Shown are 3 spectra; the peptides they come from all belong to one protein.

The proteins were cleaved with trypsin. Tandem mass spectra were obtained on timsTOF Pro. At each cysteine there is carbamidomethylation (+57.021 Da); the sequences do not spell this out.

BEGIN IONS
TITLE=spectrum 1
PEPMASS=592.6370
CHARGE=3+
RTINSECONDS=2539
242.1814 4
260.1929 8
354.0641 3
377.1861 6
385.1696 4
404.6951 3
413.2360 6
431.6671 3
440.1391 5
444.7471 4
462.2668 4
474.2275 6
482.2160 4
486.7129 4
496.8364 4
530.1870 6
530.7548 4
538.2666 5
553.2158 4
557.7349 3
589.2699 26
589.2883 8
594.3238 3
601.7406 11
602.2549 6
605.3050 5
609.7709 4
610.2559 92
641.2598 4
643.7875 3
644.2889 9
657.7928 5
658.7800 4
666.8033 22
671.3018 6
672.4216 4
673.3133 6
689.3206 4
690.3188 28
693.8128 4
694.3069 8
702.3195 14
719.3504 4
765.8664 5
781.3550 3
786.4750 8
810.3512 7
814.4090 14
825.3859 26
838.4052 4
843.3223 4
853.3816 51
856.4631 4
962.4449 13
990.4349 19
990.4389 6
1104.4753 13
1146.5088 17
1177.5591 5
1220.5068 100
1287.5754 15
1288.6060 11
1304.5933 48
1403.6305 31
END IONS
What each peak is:
y2 +LK	260.1929
y6	672.4216
y7 +N	786.4750
y8++ +H	462.2668
y10++ +TY	594.3238
b3 +GYR	377.1861
b5 +PD	589.2699
b6 +T	690.3188
b7 +Y	853.3816
b8 +H	990.4389
b9 +N	1104.4753
b10++ +D	610.2559
b11++ +I	666.8033
b12 +A	1403.6305
b12++	702.3195
b8-H2O++	486.7129
b10-NH3++	601.7406
b11-H2O++	657.7928
b12-NH3++	693.8128
a7	825.3859
a8	962.4449
int(DIAL)	413.2360
Proposed sequence: GYRPDTYHNDIALLK
Match probability: 99%

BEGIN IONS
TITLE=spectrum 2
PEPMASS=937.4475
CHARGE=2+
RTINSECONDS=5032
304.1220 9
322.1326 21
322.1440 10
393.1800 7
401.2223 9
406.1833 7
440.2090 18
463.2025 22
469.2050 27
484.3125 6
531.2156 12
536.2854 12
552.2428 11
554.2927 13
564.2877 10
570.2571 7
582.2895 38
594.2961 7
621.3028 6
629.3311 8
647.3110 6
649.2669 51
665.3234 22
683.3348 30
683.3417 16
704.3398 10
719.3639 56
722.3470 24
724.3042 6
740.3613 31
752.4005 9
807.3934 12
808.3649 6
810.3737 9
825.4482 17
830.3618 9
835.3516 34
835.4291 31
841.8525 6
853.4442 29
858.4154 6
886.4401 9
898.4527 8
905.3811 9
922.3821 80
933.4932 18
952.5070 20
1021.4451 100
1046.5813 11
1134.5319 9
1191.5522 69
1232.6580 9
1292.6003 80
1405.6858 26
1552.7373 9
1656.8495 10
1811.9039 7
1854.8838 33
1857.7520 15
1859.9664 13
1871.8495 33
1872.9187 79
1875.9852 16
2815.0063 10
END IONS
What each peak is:
y3 +CAR	406.1833
y4 +G	463.2025
y6 +GE	649.2669
y7 +W	835.3516
y8 +S	922.3821
y9 +V	1021.4451
y10 +I	1134.5319
y11 +G	1191.5522
y12 +T	1292.6003
y13 +I	1405.6858
y14 +F	1552.7373
y15++ +Y	858.4154
b3 +GTY	322.1440
b4 +F	469.2050
b5 +I	582.2895
b6 +T	683.3417
b7 +G	740.3613
b8 +I	853.4442
b9 +V	952.5070
b5-H2O	564.2877
b6-H2O	665.3234
b7-H2O	722.3470
b8-H2O	835.4291
a5	554.2927
a8	825.4482
Proposed sequence: GTYFITGIVSWGEGCAR
Match probability: 99%

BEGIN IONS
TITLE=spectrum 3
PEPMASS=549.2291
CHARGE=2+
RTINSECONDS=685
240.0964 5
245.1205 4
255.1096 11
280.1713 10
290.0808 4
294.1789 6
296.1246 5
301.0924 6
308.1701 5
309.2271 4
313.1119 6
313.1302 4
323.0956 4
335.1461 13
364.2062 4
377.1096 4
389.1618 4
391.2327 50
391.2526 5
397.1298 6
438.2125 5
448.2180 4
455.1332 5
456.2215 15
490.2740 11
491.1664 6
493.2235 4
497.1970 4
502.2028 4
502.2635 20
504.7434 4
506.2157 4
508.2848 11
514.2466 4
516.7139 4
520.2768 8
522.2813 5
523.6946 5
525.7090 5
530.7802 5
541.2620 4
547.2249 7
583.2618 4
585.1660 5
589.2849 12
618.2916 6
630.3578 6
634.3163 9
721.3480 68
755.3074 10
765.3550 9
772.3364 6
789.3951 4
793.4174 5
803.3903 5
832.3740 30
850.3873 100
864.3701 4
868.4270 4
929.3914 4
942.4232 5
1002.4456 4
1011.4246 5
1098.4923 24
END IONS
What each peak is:
y2 +FK	294.1789
y3 +P	391.2327
y4 +E	520.2768
y5 +N	634.3163
y6 +S	721.3480
y7 +E	850.3873
b3 +SCE	377.1096
y4-H2O	502.2635
y7-H2O	832.3740
y8-NH3++	497.1970
int(CE)	290.0808
Proposed sequence: SCESNEPFK
Match probability: 99%

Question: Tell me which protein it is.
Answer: coagulation factor Xa (f10, A0A8C9ZBL3, Sander lucioperca).

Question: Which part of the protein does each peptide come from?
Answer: SCESNEPFK (163-171), GYRPDTYHNDIALLK (318-332), GTYFITGIVSWGEGCAR (434-450).

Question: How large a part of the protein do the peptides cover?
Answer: 41 of the 496 residues, or 8%.